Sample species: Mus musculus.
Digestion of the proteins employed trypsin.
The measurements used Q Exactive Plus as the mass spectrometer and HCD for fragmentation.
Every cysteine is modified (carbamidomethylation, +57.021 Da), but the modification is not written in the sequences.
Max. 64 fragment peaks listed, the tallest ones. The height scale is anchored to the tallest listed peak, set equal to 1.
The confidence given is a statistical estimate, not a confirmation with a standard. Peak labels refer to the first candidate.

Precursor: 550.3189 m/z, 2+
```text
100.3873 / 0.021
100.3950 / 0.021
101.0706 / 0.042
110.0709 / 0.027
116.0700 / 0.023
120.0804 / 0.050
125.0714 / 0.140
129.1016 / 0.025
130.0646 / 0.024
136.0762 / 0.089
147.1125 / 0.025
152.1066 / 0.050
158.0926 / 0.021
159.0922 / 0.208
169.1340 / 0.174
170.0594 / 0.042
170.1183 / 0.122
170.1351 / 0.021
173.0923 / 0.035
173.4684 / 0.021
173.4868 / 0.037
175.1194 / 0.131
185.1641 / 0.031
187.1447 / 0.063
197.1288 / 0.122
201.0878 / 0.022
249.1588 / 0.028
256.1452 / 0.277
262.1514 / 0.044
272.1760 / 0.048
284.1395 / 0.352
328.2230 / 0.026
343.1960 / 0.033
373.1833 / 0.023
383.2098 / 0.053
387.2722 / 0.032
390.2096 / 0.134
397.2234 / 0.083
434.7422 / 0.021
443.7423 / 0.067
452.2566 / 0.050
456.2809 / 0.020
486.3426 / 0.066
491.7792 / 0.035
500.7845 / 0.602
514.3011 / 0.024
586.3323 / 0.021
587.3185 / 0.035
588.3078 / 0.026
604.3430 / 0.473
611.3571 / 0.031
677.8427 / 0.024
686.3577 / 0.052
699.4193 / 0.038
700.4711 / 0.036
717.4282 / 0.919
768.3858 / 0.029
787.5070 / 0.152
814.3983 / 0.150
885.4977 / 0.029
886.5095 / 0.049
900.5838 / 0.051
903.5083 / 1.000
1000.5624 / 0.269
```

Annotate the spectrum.
175.1194 is y1, 262.1514 is y2, 390.2096 is y3, 604.3430 is y4, 717.4282 is y5, 903.5083 is y6, 452.2566 is y6^2, 1000.5624 is y7, 500.7845 is y7^2, 197.1288 is b2, 383.2098 is b3, 158.0926 is y1-NH3, 373.1833 is y3-NH3, 586.3323 is y4-H2O, 587.3185 is y4-NH3, 699.4193 is y5-H2O, 885.4977 is y6-H2O, 443.7423 is y6-NH3^2, 491.7792 is y7-H2O^2, 169.1340 is a2, 256.1452 is int(PW-CO), 284.1395 is int(PW), 328.2230 is int(LK(+86.04)), 343.1960 is int(K(+86.04)Q), 397.2234 is int(PWL), 456.2809 is int(LK(+86.04)Q), 514.3011 is int(WLK(+86.04)), 611.3571 is int(PWLK(+86.04)), 101.0706 is Imm-Q, 159.0922 is Imm-W, 170.1351 is a2 M+1

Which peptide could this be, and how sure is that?
#1 VPWLK(+86.04)QSR: 90%